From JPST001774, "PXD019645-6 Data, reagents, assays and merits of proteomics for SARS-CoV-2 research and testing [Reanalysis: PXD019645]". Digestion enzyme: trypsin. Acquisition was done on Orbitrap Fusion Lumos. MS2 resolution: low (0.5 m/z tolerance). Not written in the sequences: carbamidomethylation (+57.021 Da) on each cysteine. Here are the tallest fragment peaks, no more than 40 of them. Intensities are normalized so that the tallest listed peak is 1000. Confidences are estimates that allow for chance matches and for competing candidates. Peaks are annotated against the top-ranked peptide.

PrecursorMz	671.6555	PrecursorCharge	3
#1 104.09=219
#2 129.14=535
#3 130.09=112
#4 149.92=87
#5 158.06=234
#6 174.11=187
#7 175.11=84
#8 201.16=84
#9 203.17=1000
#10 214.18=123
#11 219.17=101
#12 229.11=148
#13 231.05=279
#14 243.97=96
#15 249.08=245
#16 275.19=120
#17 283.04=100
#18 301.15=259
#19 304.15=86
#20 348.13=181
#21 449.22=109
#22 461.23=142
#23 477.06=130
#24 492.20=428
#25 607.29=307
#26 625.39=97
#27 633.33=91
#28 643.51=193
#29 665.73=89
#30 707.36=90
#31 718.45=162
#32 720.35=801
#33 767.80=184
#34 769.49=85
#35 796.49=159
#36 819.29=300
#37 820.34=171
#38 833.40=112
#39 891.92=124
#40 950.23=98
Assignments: 203.17 a2, 720.35 y6, 129.14 y1-H2O, 492.20 y4, 607.29 y5, 819.29 y7, 231.05 b2, 104.09 M immonium, 767.80 y13++, 718.45 y12++, 461.23 b4-H2O, 891.92 y15++, 275.19 y2, 707.36 b6, 665.73 p-H2O+++, 304.15 a3 or y5++
ID: MVTM[Oxidation]VEIDQMVIDGCKK
Est. probability: 85%
Lower-ranked matches: M[Oxidation]VTMVEIDQMVIDGCKK (10%)
Modified residues: oxidation on M4; Calculated mass: 2011.9451 Da; Precursor error: -0.2 ppm; Matched intensity: 60%; Bond coverage: 9 of 16; Order taken from the database: M1-V2, T3-M4, I7-M10, G14-C15